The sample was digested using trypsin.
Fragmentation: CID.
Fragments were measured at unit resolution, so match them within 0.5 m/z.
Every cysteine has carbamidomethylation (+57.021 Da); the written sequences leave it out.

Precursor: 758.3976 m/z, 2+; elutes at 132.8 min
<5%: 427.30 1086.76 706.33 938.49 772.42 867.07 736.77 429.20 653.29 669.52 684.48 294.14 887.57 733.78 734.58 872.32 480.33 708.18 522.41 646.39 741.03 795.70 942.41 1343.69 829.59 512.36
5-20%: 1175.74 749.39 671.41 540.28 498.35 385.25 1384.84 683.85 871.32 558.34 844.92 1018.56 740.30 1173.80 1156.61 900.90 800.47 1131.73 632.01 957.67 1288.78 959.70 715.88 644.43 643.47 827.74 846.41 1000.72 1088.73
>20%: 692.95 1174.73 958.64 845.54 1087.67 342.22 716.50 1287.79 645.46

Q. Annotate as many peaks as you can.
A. {"y3": 385.25, "y4": 498.35, "y5": 645.46, "y6": 716.50, "y7": 845.54, "y8": 958.64, "y9": 1087.67, "y10": 1174.73, "y11": 1287.79, "y11(2+)": 644.43, "y12": 1384.84, "y12(2+)": 692.95, "b3": 342.22, "b4": 429.20, "b5": 558.34, "b6": 671.41, "b7": 800.47, "b9": 1018.56, "b10": 1131.73, "y4-H2O": 480.33, "y10-H2O": 1156.61, "b5-H2O": 540.28, "b12-H2O": 1343.69, "a6": 643.47, "precursor-H2O(2+)": 749.39, "y5 iso1": 646.39, "y7 iso1": 846.41, "y8 iso1": 959.70, "y9 iso1": 1088.73, "y10 iso1": 1175.74, "y11 iso1": 1288.78}

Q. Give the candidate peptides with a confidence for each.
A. MPISELEAFLTEK(+8)
ID confidence: almost certain
Could also be: none

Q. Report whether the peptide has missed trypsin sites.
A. None present.

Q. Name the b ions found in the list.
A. b3, b4, b5, b6, b7, b9 and b10.

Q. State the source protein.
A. Glycine--tRNA ligase (glyQS, A6QHA8), residues 448 to 460.

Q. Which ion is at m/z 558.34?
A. Assignment for m/z 558.34: b5, i.e. the first 5 residues (MPISE), charge 1+.